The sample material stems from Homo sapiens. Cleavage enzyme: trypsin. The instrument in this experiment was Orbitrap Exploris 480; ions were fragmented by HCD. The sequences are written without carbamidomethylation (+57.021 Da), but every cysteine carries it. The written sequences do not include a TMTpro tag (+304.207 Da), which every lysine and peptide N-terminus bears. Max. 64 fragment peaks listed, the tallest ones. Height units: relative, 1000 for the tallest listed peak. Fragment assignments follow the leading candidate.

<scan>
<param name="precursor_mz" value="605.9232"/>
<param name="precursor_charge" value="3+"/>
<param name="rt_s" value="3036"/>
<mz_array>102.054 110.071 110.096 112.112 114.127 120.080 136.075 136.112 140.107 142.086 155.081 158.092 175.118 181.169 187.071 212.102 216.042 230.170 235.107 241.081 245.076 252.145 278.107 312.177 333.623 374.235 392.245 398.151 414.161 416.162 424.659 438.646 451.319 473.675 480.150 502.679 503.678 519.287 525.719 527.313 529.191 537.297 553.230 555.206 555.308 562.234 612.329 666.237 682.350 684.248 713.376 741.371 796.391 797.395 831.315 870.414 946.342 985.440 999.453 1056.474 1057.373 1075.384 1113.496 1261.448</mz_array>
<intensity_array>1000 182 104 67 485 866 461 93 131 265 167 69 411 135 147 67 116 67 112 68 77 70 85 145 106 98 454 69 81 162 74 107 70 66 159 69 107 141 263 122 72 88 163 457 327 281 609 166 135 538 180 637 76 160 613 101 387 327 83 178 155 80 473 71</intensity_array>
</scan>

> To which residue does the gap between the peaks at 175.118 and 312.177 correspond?
The gap amounts to 137.059; the matching residue is histidine (H) at residue mass 137.059.

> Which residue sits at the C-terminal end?
R (arginine).

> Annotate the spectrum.
| m/z | ion |
|---|---|
| 175.118 | y1 +R |
| 312.177 | y2 +H |
| 555.206 | y3 +Y(+79.97) |
| 278.107 | y3++ |
| 684.248 | y4 +E |
| 831.315 | y5 +F |
| 416.162 | y5++ |
| 946.342 | y6 +D |
| 473.675 | y6++ |
| 1075.384 | y7 +E |
| 1261.448 | y9 +GE |
| 392.245 | b1 +S |
| 555.308 | b2 +Y |
| 612.329 | b3 +G |
| 741.371 | b4 +E |
| 870.414 | b5 +E |
| 985.440 | b6 +D |
| 158.092 | y1-NH3 |
| 666.237 | y4-H2O |
| 333.623 | y4-H2O++ |
| 1057.373 | y7-H2O |
| 529.191 | y7-H2O++ |
| 537.297 | b2-H2O |
| 527.313 | a2 |
| 713.376 | a4 |
| 187.071 | internal GE |
| 245.076 | internal ED |
| 102.054 | Imm-E |
| 110.071 | Imm-H |
| 120.080 | Imm-F |
| 136.075 | Imm-Y |
| 216.042 | Imm-Y(ph) |

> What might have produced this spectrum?
SYGEEDFEY(+79.97)HR [confident]

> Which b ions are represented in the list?
b1, b2, b3, b4, b5 and b6.

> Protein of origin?
Anion exchange protein 2 (SLC4A2, P04920), residues 65 to 75.

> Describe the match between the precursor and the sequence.
The error is +0.2 ppm, given a calculated m/z of 605.9231.

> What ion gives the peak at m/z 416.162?
The signal at m/z 416.162 is annotated y5++: the last 5 residues (FEYHR), charge 2+.